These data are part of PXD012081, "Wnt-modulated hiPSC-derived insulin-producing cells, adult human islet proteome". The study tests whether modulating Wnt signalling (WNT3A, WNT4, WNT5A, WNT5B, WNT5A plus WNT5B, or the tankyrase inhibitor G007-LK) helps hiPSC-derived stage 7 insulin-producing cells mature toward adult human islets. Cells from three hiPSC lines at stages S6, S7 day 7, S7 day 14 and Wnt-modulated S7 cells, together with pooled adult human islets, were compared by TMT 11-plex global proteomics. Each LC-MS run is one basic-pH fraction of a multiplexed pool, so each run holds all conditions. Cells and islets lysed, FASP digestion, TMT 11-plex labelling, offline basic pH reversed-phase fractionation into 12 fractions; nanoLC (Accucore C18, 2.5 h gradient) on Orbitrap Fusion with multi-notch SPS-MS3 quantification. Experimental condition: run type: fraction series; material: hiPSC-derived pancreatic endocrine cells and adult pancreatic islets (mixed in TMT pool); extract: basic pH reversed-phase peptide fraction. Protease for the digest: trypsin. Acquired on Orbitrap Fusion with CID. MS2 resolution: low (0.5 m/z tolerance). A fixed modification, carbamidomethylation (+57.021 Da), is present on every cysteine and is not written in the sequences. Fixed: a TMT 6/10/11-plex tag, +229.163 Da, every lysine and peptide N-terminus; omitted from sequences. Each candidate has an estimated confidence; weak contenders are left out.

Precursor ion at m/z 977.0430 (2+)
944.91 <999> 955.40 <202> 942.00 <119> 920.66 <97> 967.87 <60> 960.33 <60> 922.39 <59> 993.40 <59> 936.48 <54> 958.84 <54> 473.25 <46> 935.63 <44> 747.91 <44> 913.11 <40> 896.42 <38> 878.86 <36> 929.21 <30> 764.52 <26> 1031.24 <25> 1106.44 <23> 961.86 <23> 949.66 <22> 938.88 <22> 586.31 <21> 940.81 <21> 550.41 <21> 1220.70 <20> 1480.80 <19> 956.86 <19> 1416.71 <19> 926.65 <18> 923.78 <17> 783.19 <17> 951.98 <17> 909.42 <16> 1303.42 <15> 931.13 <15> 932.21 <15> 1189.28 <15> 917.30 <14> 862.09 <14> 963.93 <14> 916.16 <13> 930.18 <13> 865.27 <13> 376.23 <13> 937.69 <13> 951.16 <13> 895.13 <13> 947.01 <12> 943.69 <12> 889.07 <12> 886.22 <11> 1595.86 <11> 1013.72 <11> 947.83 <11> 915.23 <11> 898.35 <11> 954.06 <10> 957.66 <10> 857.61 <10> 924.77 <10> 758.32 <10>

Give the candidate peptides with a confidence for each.
* QDLM[Oxidation]NIAGTTLSSK (very high)

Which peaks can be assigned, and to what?
473.25 [b_2], 550.41 [y_3], 586.31 [b_3], 764.52 [y_5], 922.39 [y_7], 942.00 [b_6-18], 960.33 [b_6], 967.87 [precursor-18^2], 993.40 [y_8], 1031.24 [b_7], 1106.44 [y_9], 1220.70 [y_10]

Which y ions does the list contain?
y3, y5, y7, y8, y9 and y10.

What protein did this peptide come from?
T-complex protein 1 subunit beta (CCT2, P78371), residues 157 to 170.

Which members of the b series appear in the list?
b2, b3, b6 and b7.

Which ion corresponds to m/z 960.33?
m/z 960.33 is labelled b_6, which refers to the first 6 residues (QDLMNI), charge 1+.